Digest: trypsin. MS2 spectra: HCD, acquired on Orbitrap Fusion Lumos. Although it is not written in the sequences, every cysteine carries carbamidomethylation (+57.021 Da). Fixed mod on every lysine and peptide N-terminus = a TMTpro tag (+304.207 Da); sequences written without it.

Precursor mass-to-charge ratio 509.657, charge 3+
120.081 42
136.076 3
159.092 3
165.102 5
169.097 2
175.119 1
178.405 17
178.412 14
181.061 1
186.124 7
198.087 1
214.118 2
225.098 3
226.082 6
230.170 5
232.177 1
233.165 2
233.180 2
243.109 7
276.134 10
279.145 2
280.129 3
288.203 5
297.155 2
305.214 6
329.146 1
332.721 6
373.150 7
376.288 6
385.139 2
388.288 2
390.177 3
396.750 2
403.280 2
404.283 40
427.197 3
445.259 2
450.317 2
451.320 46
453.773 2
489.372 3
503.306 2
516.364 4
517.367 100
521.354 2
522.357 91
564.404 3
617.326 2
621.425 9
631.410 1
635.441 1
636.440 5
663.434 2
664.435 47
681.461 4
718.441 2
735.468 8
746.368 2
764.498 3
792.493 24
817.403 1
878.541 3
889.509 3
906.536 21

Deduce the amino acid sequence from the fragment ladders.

The precursor ion at m/z 509.657 carries charge 3+, so its neutral mass is 1525.949 Da.

Take water plus a proton (19.018) as the start and read the y series from the C-terminus:
y1 451.320: +432.302 = K(+304.21)
y2 522.357: +71.037 = A
y3 621.425: +99.068 = V
y4 735.468: +114.043 = N
From the final y ion to the whole peptide (MH+): 791.49 = residues left unassigned

With a proton (1.007) as the starting point, the b ladder from the N-terminus reads:
b1 404.283: +403.276 = V with the terminal +304.21
b2 517.367: +113.084 = L/I
b3 664.435: +147.068 = F
b4 792.493: +128.058 = Q
b5 906.536: +114.043 = N
Delta (MH+ - H2O - last b): 602.41 = residues left unassigned

The sequence assigned to this spectrum is VIFQNVAK, and its computed mass is 1525.948 Da. The ladders do not distinguish L from I.

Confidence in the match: 0.99
Fragment ions: imm(F) (120.08); NV-CO internal (186.12); NV internal (214.12); QN internal (243.11); FQ internal (276.13); tag ion (305.21); a1 (376.29); FQN internal (390.18); b1 (404.28); y1 (451.32); a2 (489.37); b2 (517.37); y2 (522.36); y3 (621.43); a3 (636.44); b3 (664.44); y4-NH3 (718.44); y4 (735.47); a4 (764.50); b4 (792.49); a5 (878.54); b5-NH3 (889.51); b5 (906.54)